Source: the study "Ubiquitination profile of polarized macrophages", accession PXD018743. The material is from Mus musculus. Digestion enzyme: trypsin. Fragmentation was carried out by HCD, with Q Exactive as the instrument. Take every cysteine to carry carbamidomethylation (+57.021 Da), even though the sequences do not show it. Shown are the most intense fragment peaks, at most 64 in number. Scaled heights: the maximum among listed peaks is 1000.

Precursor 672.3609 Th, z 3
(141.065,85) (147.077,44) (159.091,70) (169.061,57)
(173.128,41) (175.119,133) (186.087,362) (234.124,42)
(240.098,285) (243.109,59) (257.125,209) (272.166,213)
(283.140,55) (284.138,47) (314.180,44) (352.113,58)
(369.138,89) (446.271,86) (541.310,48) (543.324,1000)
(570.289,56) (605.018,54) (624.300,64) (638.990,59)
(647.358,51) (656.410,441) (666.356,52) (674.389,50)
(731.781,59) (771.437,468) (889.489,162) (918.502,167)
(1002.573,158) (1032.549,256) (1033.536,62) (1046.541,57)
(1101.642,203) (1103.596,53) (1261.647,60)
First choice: ANAAK(gg)ALGTANFDLPASLR
Estimated confidence: high
Other contenders: none found
Modified residues: a diglycine remnant of ubiquitin on K5
Calculated monoisotopic mass: 2014.0596 Da
Precursor error: +0.6 ppm
Intensity explained: 69%
Organism: Mus musculus
Ions assigned: b2-NH3 (169.061); y1 (175.119); b2 (186.087); b3-NH3 (240.098); b3 (257.125); y5²⁺ (272.166); int(AK(gg)) (314.180); y4 (446.271); y5 (543.324); y6 (656.410); prec-H2O³⁺ (666.356); y7 (771.437); y8 (918.502); y9 (1032.549); y12 (1261.647)